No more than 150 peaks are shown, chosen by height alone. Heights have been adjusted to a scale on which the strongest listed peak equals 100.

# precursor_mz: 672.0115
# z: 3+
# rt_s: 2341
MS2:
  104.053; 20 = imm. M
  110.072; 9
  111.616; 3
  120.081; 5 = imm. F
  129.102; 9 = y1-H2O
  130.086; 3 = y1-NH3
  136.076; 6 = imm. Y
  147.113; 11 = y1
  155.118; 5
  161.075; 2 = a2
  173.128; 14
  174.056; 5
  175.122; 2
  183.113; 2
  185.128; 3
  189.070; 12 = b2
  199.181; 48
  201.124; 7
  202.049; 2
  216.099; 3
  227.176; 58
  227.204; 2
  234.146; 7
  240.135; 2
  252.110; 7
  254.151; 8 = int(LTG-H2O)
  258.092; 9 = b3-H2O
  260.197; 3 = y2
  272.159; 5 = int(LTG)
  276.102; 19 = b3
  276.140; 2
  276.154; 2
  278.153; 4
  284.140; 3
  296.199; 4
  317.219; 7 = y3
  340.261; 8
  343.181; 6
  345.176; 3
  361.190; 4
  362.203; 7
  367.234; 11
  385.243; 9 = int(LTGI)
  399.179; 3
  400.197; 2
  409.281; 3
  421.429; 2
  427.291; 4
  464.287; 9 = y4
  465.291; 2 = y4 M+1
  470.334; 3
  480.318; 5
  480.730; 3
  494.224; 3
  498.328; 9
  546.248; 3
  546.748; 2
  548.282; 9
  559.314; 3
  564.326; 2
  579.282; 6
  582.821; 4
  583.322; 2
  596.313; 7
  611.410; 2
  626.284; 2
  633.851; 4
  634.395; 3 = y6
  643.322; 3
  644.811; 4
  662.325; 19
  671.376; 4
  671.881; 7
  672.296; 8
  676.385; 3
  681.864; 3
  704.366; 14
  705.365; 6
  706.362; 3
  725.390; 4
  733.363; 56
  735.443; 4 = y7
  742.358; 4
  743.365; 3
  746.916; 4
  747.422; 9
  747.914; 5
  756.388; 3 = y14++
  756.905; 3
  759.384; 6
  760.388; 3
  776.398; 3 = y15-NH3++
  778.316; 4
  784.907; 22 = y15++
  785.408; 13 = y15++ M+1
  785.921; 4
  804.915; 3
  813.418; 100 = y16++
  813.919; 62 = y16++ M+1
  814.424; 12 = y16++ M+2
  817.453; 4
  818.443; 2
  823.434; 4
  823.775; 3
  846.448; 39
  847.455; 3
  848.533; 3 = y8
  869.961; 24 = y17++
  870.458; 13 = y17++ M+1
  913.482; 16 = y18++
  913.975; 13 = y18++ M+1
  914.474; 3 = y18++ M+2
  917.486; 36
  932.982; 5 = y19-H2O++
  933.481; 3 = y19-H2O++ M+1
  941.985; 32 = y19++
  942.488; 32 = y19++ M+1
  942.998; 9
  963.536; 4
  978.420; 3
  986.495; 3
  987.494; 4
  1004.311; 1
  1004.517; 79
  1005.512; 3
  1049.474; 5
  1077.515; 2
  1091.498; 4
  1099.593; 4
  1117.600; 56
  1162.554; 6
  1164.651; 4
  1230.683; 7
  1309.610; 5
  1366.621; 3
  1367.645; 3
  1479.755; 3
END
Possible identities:
1. MGSIGGGGRYDDLTGIFGLK, confident
Molecular formula: C88H140N24O28S
Monoisotopic mass: 2012.9990 Da
Error: +6.8 ppm
Intensity explained: 39%
Source protein: Histidine--tRNA ligase (hisS, F0RHN2)
Residues: 316-335
Taxon: Cellulophaga lytica
Neutral mass: 2013.013 Da
Order not fixed by the main ion series: G7-D12, G15-I16
Apparently also in the isolation window: LLLSAIANWQSK, 2+, precursor 672.39. Ions: 227.176 -> b2; 234.146 -> y2; 340.261 -> b3; 362.203 -> y3; 427.291 -> b4; 498.328 -> b5; 548.282 -> y4; 611.410 -> b6; 662.325 -> y5; 733.363 -> y6; 846.448 -> y7; 917.486 -> y8; 1004.517 -> y9; 1117.600 -> y10; 1230.683 -> y11

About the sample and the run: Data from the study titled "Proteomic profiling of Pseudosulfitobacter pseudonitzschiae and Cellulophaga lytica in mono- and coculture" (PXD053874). Species in the dataset: Cellulophaga lytica and Pseudosulfitobacter pseudonitzschiae. Digestion: trypsin. Run on Orbitrap Exploris 480, fragmented with HCD.